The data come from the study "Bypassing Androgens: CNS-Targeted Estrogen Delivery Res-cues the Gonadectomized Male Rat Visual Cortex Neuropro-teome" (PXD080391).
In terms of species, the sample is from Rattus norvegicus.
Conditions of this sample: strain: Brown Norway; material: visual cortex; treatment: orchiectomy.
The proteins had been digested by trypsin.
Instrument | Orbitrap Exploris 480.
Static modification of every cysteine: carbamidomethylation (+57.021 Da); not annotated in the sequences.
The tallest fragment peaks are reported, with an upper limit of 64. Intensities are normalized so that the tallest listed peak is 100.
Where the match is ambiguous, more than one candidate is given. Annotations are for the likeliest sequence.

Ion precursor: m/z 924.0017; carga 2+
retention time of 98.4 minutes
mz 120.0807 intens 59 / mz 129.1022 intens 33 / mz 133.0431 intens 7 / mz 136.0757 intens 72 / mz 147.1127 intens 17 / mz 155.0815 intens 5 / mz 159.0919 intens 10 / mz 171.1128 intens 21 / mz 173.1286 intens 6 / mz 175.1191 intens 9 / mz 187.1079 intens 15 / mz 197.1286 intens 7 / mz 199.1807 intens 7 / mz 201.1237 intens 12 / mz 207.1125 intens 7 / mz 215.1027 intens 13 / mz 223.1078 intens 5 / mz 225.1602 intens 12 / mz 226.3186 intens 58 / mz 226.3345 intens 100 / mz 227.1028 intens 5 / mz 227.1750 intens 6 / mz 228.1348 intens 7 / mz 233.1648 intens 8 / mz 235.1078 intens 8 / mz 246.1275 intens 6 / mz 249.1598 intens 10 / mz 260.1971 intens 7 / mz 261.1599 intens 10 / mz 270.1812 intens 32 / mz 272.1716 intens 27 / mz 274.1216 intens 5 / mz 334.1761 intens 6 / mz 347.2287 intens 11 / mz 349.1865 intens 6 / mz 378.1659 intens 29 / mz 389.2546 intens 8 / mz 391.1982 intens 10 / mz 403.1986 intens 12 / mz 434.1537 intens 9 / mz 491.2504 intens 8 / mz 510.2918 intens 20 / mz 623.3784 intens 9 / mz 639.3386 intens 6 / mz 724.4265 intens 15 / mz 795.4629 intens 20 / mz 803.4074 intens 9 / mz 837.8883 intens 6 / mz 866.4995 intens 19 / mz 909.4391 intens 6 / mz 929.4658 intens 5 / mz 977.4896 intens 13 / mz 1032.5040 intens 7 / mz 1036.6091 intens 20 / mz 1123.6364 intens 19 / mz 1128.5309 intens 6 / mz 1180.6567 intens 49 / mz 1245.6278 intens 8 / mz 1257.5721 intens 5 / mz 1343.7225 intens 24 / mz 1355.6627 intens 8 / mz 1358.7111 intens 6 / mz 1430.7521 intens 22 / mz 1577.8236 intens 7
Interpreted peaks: 120.0807 is immonium F | 129.1022 is y1-H2O | 136.0757 is immonium Y | 147.1127 is y1 | 171.1128 is b2 | 173.1286 is internal SL-CO | 201.1237 is internal SL | 207.1125 is internal FS-CO | 235.1078 is internal FS | 260.1971 is y2 | 270.1812 is b3 | 334.1761 is internal VFS | 347.2287 is y3 | 391.1982 is internal GVFS | 510.2918 is y4 | 623.3784 is y5 | 724.4265 is y6 | 795.4629 is y7 | 866.4995 is y8 | 1036.6091 is y10 | 1123.6364 is y11 | 1180.6567 is y12 | 1343.7225 is y13 | 1430.7521 is y14 | 1577.8236 is y15
Putative peptide: IGVFSYGSGLAATLYSLK (confidence 0.99)
Taxon: Rattus norvegicus | Measured neutral mass: 1845.989 Da | Stretches of unproven order: I1-G2, G9-L10